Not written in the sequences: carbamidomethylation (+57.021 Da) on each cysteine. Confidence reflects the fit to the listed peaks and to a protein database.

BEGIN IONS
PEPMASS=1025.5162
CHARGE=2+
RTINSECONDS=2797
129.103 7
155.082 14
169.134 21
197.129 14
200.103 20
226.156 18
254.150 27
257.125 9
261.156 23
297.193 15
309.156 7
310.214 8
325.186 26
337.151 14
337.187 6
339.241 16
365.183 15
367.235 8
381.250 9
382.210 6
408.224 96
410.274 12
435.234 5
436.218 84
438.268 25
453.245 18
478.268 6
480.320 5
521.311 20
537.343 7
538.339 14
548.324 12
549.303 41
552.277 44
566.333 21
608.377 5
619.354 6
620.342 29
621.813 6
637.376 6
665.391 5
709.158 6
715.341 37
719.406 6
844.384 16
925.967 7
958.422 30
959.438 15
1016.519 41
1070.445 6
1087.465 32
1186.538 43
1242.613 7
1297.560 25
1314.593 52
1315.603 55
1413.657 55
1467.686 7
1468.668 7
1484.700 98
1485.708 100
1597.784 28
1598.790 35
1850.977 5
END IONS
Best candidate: QAGPVIAVQVENEYGSFNK
Confidence: 0.99
Could also be: nothing close
Elemental formula: C91H140N24O30; Monoisotopic mass: 2049.0167 Da; Mass error: +0.5 ppm; Share of listed intensity explained: 85%; Protein: Beta-galactosidase-1-like protein 3 (GLB1L3, Q8NCI6); Residues: 215-233; Observed mass: 2049.018 Da; Residues the ladder does not order: Q1-A2, P4-V5, G15-S16, N18-K19
Fragment ions: 261.156 is y2, 408.224 is y3, 552.277 is y5, 715.341 is y6, 844.384 is y7, 958.422 is y8, 1087.465 is y9, 1186.538 is y10, 1314.593 is y11, 1413.657 is y12, 1484.700 is y13, 1597.784 is y14, 925.967 is y17++, 200.103 is b2, 257.125 is b3, 453.245 is b5, 566.333 is b6, 129.103 is y1-H2O, 1070.445 is y9-NH3, 1297.560 is y11-NH3, 1467.686 is y13-NH3, 337.151 is b4-NH3, 435.234 is b5-H2O, 436.218 is b5-NH3, 548.324 is b6-H2O, 549.303 is b6-NH3, 619.354 is b7-H2O, 620.342 is b7-NH3, 719.406 is b8-NH3, 1016.519 is prec-H2O++, 155.082 is int(GP), 169.134 is int(PV-CO), 197.129 is int(PV), 254.150 is int(GPV), 310.214 is int(PVI), 325.186 is int(AGPV), 367.235 is int(GPVI), 381.250 is int(PVIA), 480.320 is int(PVIAV), 608.377 is int(PVIAVQ), 1315.603 is y11 isotope, 1485.708 is y13 isotope, 1598.790 is y14 isotope

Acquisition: Sampled organism(s): Homo sapiens. Peptides were produced with trypsin as the protease. The method of fragmentation was HCD.